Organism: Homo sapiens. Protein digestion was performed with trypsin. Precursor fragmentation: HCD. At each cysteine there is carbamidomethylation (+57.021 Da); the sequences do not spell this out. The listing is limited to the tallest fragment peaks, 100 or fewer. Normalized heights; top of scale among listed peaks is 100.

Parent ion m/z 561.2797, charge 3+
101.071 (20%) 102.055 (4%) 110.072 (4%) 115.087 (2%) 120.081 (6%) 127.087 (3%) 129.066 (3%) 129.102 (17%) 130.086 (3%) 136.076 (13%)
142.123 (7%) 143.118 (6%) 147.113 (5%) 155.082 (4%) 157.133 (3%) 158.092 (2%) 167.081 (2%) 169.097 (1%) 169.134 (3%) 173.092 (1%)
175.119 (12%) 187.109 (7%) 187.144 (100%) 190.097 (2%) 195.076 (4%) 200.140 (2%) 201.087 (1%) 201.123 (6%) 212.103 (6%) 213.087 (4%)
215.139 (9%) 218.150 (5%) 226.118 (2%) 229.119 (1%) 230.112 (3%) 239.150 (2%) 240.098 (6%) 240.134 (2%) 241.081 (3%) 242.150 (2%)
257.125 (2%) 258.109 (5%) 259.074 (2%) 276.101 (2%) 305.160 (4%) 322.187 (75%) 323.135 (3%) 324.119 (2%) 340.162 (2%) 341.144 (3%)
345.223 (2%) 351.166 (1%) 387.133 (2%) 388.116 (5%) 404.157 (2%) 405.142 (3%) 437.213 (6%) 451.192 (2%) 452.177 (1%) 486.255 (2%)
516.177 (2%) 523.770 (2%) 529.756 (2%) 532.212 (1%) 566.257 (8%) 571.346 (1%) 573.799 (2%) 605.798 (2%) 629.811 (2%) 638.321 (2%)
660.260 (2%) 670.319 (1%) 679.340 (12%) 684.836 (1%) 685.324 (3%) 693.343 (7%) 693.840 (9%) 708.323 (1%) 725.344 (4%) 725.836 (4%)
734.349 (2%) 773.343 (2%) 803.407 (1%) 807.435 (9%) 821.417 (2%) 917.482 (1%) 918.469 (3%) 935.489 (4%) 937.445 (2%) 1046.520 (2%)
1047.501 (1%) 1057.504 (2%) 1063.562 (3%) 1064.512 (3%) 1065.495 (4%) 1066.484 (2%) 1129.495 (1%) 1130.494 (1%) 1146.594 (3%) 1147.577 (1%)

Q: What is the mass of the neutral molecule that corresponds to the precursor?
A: 1680.817 Da. Working: subtract the proton mass 1.00728 from the m/z, then multiply by 3.

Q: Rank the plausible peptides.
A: TIQEM(+15.99)QQKLEDFR, probability 0.99

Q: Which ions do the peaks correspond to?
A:
ion	m/z
y1	175.119
y2	322.187
y3	437.213
y4	566.257
y5	679.340
y6	807.435
y7	935.489
y8	1063.562
y9 2+	605.798
y10 2+	670.319
y11 2+	734.349
b2	215.139
y1-NH3	158.092
y2-NH3	305.160
y7-H2O	917.482
y7-NH3	918.469
y8-NH3	1046.520
y8-NH3 2+	523.770
y9-CH4SO	1146.594
y9-CH4SO 2+	573.799
y10-CH4SO 2+	638.321
y11-H2O 2+	725.344
y11-NH3 2+	725.836
a2	187.144
internal QE-CO	230.112
internal QE-H2O	240.098
internal IQ	242.150
internal QQ	257.125
internal QE	258.109
internal M(+15.99)Q	276.101
internal QEM(+15.99)-H2O	387.133
internal M(+15.99)QQ	404.157
internal QEM(+15.99)	405.142
internal KLED	486.255
Imm-Q	101.071
Imm-E	102.055
Imm-F	120.081

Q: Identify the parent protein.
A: Alpha-actinin-4 (ACTN4, O43707), residues 324 to 336.

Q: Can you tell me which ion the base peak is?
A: The peak at m/z 187.144 is assigned to a2, which represents the first 2 residues (TI), charge 1+, minus CO.